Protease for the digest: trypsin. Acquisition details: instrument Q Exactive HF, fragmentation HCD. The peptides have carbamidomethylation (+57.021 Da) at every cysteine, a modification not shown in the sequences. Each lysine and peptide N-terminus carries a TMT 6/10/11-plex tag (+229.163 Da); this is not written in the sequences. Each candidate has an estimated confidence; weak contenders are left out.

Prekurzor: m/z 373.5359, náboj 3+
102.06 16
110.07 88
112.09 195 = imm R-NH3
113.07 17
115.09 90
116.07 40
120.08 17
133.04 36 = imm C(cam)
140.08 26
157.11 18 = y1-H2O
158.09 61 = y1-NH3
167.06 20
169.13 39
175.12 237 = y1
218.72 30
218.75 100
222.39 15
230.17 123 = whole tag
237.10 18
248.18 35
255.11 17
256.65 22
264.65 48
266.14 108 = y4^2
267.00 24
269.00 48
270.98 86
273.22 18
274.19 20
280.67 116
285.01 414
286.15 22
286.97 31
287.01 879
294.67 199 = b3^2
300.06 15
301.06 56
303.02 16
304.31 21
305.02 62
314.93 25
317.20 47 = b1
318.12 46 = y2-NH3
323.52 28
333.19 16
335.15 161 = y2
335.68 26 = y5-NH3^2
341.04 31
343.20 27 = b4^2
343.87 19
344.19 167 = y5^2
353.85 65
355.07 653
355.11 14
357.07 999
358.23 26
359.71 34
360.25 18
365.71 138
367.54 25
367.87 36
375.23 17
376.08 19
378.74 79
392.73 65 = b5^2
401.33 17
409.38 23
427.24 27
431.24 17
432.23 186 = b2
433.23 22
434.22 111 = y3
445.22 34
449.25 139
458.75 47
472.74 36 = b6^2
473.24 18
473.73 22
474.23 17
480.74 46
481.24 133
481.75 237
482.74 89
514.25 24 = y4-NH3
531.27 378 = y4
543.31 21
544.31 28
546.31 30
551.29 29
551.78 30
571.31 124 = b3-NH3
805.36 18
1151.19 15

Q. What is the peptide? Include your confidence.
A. SDRPVCR - secure

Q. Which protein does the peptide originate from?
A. Proline-rich protein 3 (Prr3, Q6MG07), residues 154 to 160.